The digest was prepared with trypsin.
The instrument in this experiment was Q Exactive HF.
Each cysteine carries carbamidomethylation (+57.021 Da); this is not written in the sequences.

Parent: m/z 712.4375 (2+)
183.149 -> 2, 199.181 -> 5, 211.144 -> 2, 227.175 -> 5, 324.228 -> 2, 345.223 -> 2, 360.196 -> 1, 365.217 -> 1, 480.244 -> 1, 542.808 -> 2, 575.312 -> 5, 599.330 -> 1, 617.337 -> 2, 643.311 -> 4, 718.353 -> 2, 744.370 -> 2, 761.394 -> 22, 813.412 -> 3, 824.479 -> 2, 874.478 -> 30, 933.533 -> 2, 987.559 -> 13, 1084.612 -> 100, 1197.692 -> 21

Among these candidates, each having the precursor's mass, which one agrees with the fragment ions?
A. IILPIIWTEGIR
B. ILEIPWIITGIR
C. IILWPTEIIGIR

The answer is A, IILPIIWTEGIR. Totals of matched b and y ions: 9 for A, 3 for B and 5 for C.

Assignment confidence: secure
Peak assignments:
| m/z | ion |
|---|---|
| 1084.612 | y9 |
| 874.478 | y7 |
| 761.394 | y6 |
| 1197.692 | y10 |
| 987.559 | y8 |
| 575.312 | y5 |
| 227.175 | b2 |
| 199.181 | a2 |
| 211.144 | internal LP |
| 183.149 | internal LP-CO |
| 324.228 | internal ILP |
| 542.808 | y9++ |
| 345.223 | y3 |
| 744.370 | y6-NH3 |